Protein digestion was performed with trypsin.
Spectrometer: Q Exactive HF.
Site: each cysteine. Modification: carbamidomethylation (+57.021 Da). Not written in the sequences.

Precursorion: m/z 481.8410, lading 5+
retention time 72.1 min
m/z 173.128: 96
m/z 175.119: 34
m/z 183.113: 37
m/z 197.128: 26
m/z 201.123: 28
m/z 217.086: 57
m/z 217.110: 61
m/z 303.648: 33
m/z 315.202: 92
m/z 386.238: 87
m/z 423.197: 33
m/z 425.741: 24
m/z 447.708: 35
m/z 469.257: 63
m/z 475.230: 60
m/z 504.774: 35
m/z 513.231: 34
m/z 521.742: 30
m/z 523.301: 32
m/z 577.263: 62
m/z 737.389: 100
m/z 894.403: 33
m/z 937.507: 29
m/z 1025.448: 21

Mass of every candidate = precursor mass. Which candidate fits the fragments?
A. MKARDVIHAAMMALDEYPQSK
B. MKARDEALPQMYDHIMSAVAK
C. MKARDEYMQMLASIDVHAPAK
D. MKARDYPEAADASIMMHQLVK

C, MKARDEYMQMLASIDVHAPAK.

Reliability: 0.99
Peak identities:
m/z 201.123: y(2)-17
m/z 315.202: y(3)
m/z 386.238: y(4)
m/z 423.197: int DVHA
m/z 425.741: y(8)^2+
m/z 447.708: b(7)^2+
m/z 469.257: y(9)^2+
m/z 504.774: y(10)^2+
m/z 513.231: b(8)^2+
m/z 523.301: y(5)
m/z 577.263: b(9)^2+
m/z 737.389: y(7)
m/z 894.403: b(7)
m/z 937.507: y(9)
m/z 1025.448: b(8)